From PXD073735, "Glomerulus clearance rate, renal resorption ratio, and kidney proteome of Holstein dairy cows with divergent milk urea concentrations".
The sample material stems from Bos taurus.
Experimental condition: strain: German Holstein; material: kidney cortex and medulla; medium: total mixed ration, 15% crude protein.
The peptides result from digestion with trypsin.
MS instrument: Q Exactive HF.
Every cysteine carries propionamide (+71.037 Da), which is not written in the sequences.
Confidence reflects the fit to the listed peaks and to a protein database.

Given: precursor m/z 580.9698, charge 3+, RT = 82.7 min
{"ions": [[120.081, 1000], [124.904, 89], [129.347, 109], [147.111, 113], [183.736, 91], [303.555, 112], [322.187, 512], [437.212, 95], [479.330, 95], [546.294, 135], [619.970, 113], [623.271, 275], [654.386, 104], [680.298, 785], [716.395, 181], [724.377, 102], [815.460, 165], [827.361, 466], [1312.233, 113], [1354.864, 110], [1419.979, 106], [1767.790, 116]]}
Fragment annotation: y2 322.187; y3 437.212; y5 623.271; y6 680.298; y7 827.361; b7 716.395; b8 815.460; imm(F) 120.081
Ranking: {"VGLFLDAVVFGGEDFR": 0.90}
Modified residues: none; Chemical formula: C82H121N19O23; Error: -0.4 ppm; Matched intensity: 70%; Bond coverage: 7 of 15; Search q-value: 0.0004; Precursor neutral mass: 1739.888 Da; Order taken from the database: V1-A7, G12-E13, F15-R16